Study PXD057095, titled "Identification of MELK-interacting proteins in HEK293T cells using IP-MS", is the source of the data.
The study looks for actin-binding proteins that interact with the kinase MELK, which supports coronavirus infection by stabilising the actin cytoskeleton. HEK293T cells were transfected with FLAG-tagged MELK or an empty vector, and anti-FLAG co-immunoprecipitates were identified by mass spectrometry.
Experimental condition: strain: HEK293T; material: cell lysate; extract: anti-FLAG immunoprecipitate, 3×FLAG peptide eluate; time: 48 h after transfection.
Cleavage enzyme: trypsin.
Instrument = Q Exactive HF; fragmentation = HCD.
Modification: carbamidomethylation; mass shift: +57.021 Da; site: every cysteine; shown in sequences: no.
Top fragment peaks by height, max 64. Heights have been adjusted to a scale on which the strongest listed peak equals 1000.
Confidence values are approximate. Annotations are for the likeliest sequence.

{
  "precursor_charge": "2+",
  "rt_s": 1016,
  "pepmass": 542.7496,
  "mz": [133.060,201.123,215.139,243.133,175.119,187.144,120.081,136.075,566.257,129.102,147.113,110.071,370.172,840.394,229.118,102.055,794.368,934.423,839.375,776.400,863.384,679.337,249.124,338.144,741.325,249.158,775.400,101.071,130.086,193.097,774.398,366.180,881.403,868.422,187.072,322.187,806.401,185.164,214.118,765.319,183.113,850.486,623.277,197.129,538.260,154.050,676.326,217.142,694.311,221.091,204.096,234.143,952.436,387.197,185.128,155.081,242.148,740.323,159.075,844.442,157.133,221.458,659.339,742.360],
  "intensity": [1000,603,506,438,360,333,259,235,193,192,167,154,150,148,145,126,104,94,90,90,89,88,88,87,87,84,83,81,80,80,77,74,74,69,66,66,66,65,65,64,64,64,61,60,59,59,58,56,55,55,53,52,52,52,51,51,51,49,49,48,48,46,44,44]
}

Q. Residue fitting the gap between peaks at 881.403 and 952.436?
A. That is a gap of 71.033, so it matches alanine (A) (residue mass 71.037).

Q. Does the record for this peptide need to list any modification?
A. None.

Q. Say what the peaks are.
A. 133.060 is y1, 201.123 is a2, 566.257 is b5, 110.071 is imm. H, 229.118 is b2, 102.055 is imm. E, 794.368 is b7, 934.423 is b9-18, 863.384 is b8-18, 679.337 is b6, 338.144 is internal EAH, 881.403 is b8, 187.072 is y2-17, 322.187 is internal AHI, 538.260 is a5, 204.096 is y2, 952.436 is b9

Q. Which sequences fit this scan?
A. DLEAHIDSAN
ID confidence: 0.99
Other candidates: -